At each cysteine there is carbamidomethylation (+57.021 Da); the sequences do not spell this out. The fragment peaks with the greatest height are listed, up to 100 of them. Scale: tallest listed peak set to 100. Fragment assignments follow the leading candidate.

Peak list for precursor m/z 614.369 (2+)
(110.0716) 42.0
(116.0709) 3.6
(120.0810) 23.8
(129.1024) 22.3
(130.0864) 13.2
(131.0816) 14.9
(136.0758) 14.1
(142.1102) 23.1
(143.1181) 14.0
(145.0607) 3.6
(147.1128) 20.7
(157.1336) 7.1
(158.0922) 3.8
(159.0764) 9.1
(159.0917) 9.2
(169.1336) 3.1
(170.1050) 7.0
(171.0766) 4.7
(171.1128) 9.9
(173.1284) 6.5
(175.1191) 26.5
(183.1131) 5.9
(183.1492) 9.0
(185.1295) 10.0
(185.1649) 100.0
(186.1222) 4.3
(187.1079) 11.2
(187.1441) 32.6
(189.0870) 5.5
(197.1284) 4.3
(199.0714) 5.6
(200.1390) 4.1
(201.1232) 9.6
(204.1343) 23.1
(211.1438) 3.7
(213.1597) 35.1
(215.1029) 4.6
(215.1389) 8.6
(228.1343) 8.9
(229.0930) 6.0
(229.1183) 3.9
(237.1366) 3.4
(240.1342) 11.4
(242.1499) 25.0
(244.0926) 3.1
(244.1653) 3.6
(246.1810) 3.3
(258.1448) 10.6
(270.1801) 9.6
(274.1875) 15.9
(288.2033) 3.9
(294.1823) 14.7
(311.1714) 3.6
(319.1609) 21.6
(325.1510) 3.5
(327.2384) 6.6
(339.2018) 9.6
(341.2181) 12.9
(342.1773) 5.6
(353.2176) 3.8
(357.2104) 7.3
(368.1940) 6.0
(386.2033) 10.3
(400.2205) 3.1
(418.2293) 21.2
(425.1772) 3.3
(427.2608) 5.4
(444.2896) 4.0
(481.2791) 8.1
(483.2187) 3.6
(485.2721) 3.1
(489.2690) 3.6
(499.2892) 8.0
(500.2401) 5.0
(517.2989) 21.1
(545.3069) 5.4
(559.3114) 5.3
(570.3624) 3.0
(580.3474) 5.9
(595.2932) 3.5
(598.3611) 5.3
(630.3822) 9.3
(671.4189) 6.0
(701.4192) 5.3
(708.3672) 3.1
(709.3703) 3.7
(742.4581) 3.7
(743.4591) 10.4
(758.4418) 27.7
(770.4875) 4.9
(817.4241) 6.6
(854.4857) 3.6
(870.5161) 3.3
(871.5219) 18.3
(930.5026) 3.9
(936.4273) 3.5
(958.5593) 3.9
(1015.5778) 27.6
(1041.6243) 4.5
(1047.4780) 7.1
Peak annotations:
y1-H2O	129.1024
y1-NH3	130.0864
y1	147.1128
a2	185.1649
y2-H2O	186.1222
y2-NH3	187.1079
y2	204.1343
b2	213.1597
internal LGS-H2O	240.1342
internal LGA	242.1499
internal LGS	258.1448
b3	270.1801
y3	319.1609
b4-H2O	339.2018
internal GAIV	341.2181
b4	357.2104
y4-H2O	400.2205
y4	418.2293
y9-H2O++	427.2608
y5-H2O	499.2892
y5	517.2989
a7	570.3624
b7-H2O	580.3474
b7	598.3611
y6	630.3822
y7	701.4192
y8	758.4418
y9	871.5219
y10	958.5593
y11	1015.5778
ID: VLGSLGAIVVDGK, probability 99%
Modifications: none
Calculated mass: 1226.7234 Da
Share of listed intensity explained: 48%
Bond coverage: 11 of 12
Measured neutral mass: 1226.723 Da
Order not shown by the fragments: V1-L2

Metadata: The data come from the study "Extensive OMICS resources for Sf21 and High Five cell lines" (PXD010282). Species in the dataset: Spodoptera frugiperda and Trichoplusia ni. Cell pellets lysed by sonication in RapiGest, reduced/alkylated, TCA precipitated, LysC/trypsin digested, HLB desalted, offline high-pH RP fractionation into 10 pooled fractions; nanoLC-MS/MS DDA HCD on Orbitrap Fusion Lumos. Sample details: strain: Sf21; material: cells; extract: tryptic peptides, high pH reversed-phase prefractionated; method: MaxQuant Andromeda peak list, HCD FTMS. Digestion: trypsin. Processing: isotope clusters collapsed and converted to charge 1; other peaks left as measured.